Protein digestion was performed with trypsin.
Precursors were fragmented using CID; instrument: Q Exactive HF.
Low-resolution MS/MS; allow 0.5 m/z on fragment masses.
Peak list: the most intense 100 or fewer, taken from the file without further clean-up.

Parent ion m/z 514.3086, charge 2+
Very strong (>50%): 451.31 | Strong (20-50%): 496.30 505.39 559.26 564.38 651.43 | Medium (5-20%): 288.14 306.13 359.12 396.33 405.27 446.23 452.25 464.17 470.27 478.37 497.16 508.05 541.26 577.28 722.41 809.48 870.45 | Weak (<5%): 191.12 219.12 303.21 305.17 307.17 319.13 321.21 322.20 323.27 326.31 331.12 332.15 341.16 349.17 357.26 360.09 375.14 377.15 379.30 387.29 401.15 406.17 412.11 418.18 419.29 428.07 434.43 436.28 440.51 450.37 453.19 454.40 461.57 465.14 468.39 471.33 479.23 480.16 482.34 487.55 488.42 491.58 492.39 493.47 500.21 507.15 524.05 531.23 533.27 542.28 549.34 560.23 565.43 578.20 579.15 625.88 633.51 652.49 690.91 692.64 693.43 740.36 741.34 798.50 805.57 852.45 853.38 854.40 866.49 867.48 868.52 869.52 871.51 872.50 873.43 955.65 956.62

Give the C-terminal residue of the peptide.
K (lysine).

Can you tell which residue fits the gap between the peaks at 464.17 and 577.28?
The step is 113.11; leucine or isoleucine (L/I) has residue mass 113.08 and matches it.

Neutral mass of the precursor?
Computed: 1026.603 Da. Method: (m/z − 1.00728) × 2.

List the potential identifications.
#1 FASASIK[TMTpro], 98%

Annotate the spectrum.
451.31 y1; 564.38 y2; 651.43 y3; 722.41 y4; 809.48 y5; 405.27 y5(2+); 219.12 b2; 306.13 b3; 377.15 b4; 464.17 b5; 577.28 b6; 396.33 y5-H2O(2+); 288.14 b3-H2O; 359.12 b4-H2O; 446.23 b5-H2O; 559.26 b6-H2O; 349.17 a4; 505.39 precursor-H2O(2+); 360.09 b4-H2O M+1; 452.25 y1 M+1; 465.14 b5 M+1; 560.23 b6-H2O M+1; 565.43 y2 M+1; 578.20 b6 M+1; 652.49 y3 M+1

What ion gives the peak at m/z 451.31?
It is y1 at m/z 451.31: the last residue (K), charge 1+.

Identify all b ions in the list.
b2, b3, b4, b5 and b6.